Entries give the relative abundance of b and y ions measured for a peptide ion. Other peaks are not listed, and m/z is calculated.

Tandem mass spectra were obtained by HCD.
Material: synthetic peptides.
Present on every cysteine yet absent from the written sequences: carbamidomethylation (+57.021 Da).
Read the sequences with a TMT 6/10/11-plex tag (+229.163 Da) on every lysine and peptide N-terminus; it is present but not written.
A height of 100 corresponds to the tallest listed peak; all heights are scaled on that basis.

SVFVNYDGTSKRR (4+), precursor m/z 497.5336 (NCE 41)
Mz 175.119, i 32.0, ion y1;
Mz 311.865, i 36.0, ion y6^3;
Mz 317.202, i 27.0, ion b1;
Mz 344.743, i 1.0, ion y3^2;
Mz 350.207, i 2.0, ion y7^3;
Mz 404.561, i 4.0, ion y8^3;
Mz 416.271, i 100.0, ion b2;
Mz 438.782, i 1.0, ion y5^2;
Mz 442.576, i 2.0, ion y9^3;
Mz 467.293, i 48.0, ion y6^2;
Mz 524.807, i 17.0, ion y7^2;
Mz 563.339, i 95.0, ion b3;
Mz 605.005, i 1.0, ion b12^3;
Mz 606.338, i 12.0, ion y8^2;
Mz 662.407, i 17.0, ion b4;
Mz 663.360, i 14.0, ion y9^2;
Mz 712.894, i 3.0, ion y10^2;
Mz 776.450, i 10.0, ion b5;
Mz 1054.541, i 1.0, ion b7

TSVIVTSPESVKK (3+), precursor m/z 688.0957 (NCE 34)
Mz 331.218, i 15.0, ion b1;
Mz 367.270, i 4.0, ion y2^2;
Mz 376.276, i 16.0, ion y1;
Mz 416.805, i 4.0, ion y3^2;
Mz 418.250, i 12.0, ion b2;
Mz 460.321, i 25.0, ion y4^2;
Mz 517.318, i 24.0, ion b3;
Mz 573.368, i 35.0, ion y6^2;
Mz 616.884, i 15.0, ion y7^2;
Mz 630.402, i 29.0, ion b4;
Mz 667.408, i 100.0, ion y8^2;
Mz 716.942, i 16.0, ion y9^2;
Mz 729.471, i 15.0, ion b5;
Mz 733.534, i 7.0, ion y2;
Mz 773.484, i 13.0, ion y10^2;
Mz 823.019, i 4.0, ion y11^2;
Mz 830.518, i 8.0, ion b6;
Mz 832.602, i 1.0, ion y3;
Mz 844.006, i 4.0, ion b12^2;
Mz 866.535, i 6.0, ion y12^2;
Mz 917.551, i 13.0, ion b7;
Mz 919.634, i 3.0, ion y4;
Mz 1048.677, i 1.0, ion y5;
Mz 1143.646, i 2.0, ion b9;
Mz 1145.729, i 8.0, ion y6;
Mz 1232.761, i 4.0, ion y7;
Mz 1333.809, i 3.0, ion y8;
Mz 1432.878, i 1.0, ion y9

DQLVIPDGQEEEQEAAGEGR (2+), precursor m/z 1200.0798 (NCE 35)
Mz 175.119, i 4.0, ion y1;
Mz 232.140, i 13.0, ion y2;
Mz 345.197, i 25.0, ion b1;
Mz 361.183, i 1.0, ion y3;
Mz 418.204, i 5.0, ion y4;
Mz 473.256, i 39.0, ion b2;
Mz 489.242, i 5.0, ion y5;
Mz 560.279, i 14.0, ion y6;
Mz 586.340, i 71.0, ion b3;
Mz 685.408, i 100.0, ion b4;
Mz 689.321, i 3.0, ion y7;
Mz 798.492, i 56.0, ion b5;
Mz 801.337, i 2.0, ion y15^2;
Mz 817.380, i 9.0, ion y8;
Mz 946.422, i 8.0, ion y9;
Mz 1010.572, i 11.0, ion b7;
Mz 1075.465, i 7.0, ion y10;
Mz 1204.508, i 3.0, ion y11;
Mz 1324.695, i 1.0, ion b10;
Mz 1332.566, i 1.0, ion y12;
Mz 1389.588, i 47.0, ion y13;
Mz 1504.615, i 4.0, ion y14;
Mz 1582.780, i 1.0, ion b12;
Mz 1601.667, i 56.0, ion y15;
Mz 1714.751, i 13.0, ion y16;
Mz 1813.820, i 6.0, ion y17;
Mz 1926.904, i 2.0, ion y18

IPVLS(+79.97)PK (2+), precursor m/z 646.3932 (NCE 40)
Mz 343.254, i 100.0, ion b1;
Mz 376.276, i 24.0, ion y1;
Mz 440.307, i 4.0, ion b2;
Mz 473.328, i 82.0, ion y2;
Mz 539.375, i 12.0, ion b3;
Mz 652.460, i 5.0, ion b4;
Mz 949.532, i 2.0, ion y6

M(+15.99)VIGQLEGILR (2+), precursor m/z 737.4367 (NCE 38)
Mz 175.119, i 100.0, ion y1;
Mz 288.203, i 9.0, ion y2;
Mz 377.206, i 33.0, ion b1;
Mz 401.287, i 2.0, ion y3;
Mz 458.309, i 87.0, ion y4;
Mz 476.274, i 18.0, ion b2;
Mz 587.351, i 7.0, ion y5;
Mz 589.358, i 14.0, ion b3;
Mz 646.380, i 5.0, ion b4;
Mz 700.435, i 7.0, ion y6;
Mz 774.438, i 16.0, ion b5;
Mz 828.494, i 7.0, ion y7;
Mz 885.515, i 48.0, ion y8;
Mz 887.522, i 5.0, ion b6;
Mz 998.599, i 36.0, ion y9;
Mz 1016.565, i 5.0, ion b7;
Mz 1073.586, i 12.0, ion b8;
Mz 1097.668, i 30.0, ion y10;
Mz 1186.670, i 4.0, ion b9

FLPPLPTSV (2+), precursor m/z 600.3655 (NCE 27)
Mz 205.118, i 9.0, ion y2;
Mz 306.166, i 2.0, ion y3;
Mz 377.239, i 3.0, ion b1;
Mz 403.219, i 55.0, ion y4;
Mz 490.323, i 25.0, ion b2;
Mz 587.375, i 3.0, ion b3;
Mz 710.408, i 3.0, ion y7;
Mz 797.512, i 100.0, ion b5;
Mz 995.613, i 5.0, ion b7

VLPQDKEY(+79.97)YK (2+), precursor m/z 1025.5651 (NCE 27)
Mz 329.239, i 46.0, ion b1;
Mz 376.276, i 16.0, ion y1;
Mz 442.323, i 100.0, ion b2;
Mz 539.339, i 6.0, ion y2;
Mz 634.838, i 12.0, ion y5^2;
Mz 667.434, i 7.0, ion b4;
Mz 692.352, i 2.0, ion y6^2;
Mz 756.399, i 5.0, ion b8^2;
Mz 782.461, i 50.0, ion b5;
Mz 804.907, i 45.0, ion y8^2;
Mz 837.931, i 4.0, ion b9^2;
Mz 861.449, i 36.0, ion y9^2;
Mz 1139.719, i 2.0, ion b6;
Mz 1268.669, i 23.0, ion y5;
Mz 1383.696, i 2.0, ion y6;
Mz 1511.791, i 2.0, ion b8;
Mz 1608.807, i 8.0, ion y8;
Mz 1674.854, i 1.0, ion b9

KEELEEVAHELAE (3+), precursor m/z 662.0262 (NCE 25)
Mz 148.060, i 10.5, ion y1;
Mz 219.098, i 15.8, ion y2;
Mz 332.182, i 10.5, ion y3;
Mz 358.739, i 5.3, ion b2^2;
Mz 423.260, i 10.5, ion b3^2;
Mz 461.224, i 10.5, ion y4;
Mz 544.324, i 5.3, ion b5^2;
Mz 598.283, i 10.5, ion y5;
Mz 608.845, i 21.1, ion b6^2;
Mz 658.379, i 31.6, ion b7^2;
Mz 693.898, i 100.0, ion b8^2;
Mz 762.427, i 36.9, ion b9^2;
Mz 826.948, i 31.6, ion b10^2;
Mz 883.490, i 5.3, ion b11^2

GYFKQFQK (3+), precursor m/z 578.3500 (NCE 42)
Mz 287.192, i 10.0, ion b1;
Mz 376.276, i 100.0, ion y1;
Mz 450.255, i 10.0, ion b2;
Mz 477.794, i 5.0, ion b4^2;
Mz 504.334, i 29.0, ion y2;
Mz 541.824, i 6.0, ion b5^2;
Mz 568.863, i 3.0, ion y5^2;
Mz 597.323, i 7.0, ion b3;
Mz 615.358, i 3.0, ion b6^2;
Mz 642.397, i 4.0, ion y6^2;
Mz 651.403, i 16.0, ion y3;
Mz 779.461, i 9.0, ion y4

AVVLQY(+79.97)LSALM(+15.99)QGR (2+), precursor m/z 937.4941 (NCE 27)
Mz 175.119, i 18.0, ion y1;
Mz 232.140, i 13.0, ion y2;
Mz 301.207, i 37.0, ion b1;
Mz 360.199, i 14.0, ion y3;
Mz 400.276, i 79.0, ion b2;
Mz 499.344, i 100.0, ion b3;
Mz 507.234, i 21.0, ion y4;
Mz 612.428, i 43.0, ion b4;
Mz 620.318, i 12.0, ion y5;
Mz 691.356, i 15.0, ion y6;
Mz 740.487, i 22.0, ion b5;
Mz 778.388, i 16.0, ion y7;
Mz 891.472, i 12.0, ion y8;
Mz 983.516, i 12.0, ion b6;
Mz 1096.600, i 19.0, ion b7;
Mz 1134.501, i 19.0, ion y9;
Mz 1183.633, i 8.0, ion b8;
Mz 1254.670, i 12.0, ion b9;
Mz 1262.560, i 12.0, ion y10;
Mz 1367.754, i 12.0, ion b10;
Mz 1375.644, i 36.0, ion y11;
Mz 1474.712, i 29.0, ion y12;
Mz 1514.789, i 7.0, ion b11;
Mz 1573.781, i 14.0, ion y13

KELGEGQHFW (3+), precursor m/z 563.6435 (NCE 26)
Mz 205.097, i 5.0, ion y1;
Mz 352.166, i 21.0, ion y2;
Mz 358.739, i 2.0, ion b2^2;
Mz 415.281, i 1.0, ion b3^2;
Mz 443.792, i 1.0, ion b4^2;
Mz 489.224, i 4.0, ion y3;
Mz 508.313, i 5.0, ion b5^2;
Mz 536.824, i 4.0, ion b6^2;
Mz 600.853, i 100.0, ion b7^2;
Mz 669.383, i 73.0, ion b8^2;
Mz 742.917, i 3.0, ion b9^2;
Mz 1200.699, i 3.0, ion b7